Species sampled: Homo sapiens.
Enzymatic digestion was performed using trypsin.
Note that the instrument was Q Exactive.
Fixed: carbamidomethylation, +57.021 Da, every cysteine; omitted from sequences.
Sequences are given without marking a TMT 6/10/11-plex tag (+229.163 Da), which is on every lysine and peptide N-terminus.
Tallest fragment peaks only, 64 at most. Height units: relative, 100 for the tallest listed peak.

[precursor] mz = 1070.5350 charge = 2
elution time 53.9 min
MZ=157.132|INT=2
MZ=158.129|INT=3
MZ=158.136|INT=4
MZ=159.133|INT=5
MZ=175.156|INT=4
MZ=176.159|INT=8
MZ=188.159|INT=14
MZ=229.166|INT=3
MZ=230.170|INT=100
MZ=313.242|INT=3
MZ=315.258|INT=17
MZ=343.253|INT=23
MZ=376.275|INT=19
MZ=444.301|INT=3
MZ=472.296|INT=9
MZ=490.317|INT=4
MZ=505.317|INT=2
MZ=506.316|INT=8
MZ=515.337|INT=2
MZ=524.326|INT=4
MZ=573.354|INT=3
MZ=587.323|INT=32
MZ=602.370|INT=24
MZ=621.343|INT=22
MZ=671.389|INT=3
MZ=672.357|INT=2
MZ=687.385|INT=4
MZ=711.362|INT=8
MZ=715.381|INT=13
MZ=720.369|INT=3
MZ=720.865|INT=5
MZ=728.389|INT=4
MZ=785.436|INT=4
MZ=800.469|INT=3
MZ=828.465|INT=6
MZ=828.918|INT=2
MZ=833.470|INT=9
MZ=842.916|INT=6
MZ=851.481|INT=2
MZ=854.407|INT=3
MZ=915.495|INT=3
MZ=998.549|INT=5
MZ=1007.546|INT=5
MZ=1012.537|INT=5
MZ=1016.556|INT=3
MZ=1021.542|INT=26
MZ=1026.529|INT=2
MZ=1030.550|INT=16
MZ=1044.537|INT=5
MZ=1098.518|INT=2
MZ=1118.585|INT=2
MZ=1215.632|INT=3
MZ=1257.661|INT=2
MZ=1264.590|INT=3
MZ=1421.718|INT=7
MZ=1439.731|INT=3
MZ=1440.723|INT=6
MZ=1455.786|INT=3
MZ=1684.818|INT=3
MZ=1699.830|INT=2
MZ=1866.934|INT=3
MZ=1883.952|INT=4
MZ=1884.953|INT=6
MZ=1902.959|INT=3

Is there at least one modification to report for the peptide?
Yes, it is modified: phosphorylation on S11.

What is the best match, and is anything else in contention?
LEDQLSEGRNS[+79.9663]PEK (99%)

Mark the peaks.
230.170 [cleaved tag] | 315.258 [a(1)] | 343.253 [b(1)] | 376.275 [y(1)] | 444.301 [a(2)] | 472.296 [b(2)] | 505.317 [y(2)] | 587.323 [b(3)] | 602.370 [y(3)] | 671.389 [y(4)-H3PO4] | 687.385 [a(4)] | 715.381 [b(4)] | 720.865 [b(11)-H3PO4 2+] | 728.389 [y(11)-H3PO4 2+] | 785.436 [y(5)-H3PO4] | 800.469 [a(5)] | 828.465 [b(5)] | 915.495 [b(6)] | 998.549 [y(7)-H3PO4] | 1021.542 [precursor-H3PO4 2+] | 1026.529 [b(7)-H2O] | 1044.537 [b(7)] | 1257.661 [b(9)] | 1440.723 [b(11)-H3PO4] | 1699.830 [y(13)-H3PO4]

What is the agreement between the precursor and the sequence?
The calculated m/z comes out at 1070.5380, for an error of -2.8 ppm.

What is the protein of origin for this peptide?
Zinc finger protein 318 (ZNF318, Q5VUA4), residues 1233 to 1246.

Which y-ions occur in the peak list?
y1, y2 and y3.

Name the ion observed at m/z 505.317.
m/z 505.317 represents y(2), namely the last 2 residues (EK), charge 1+.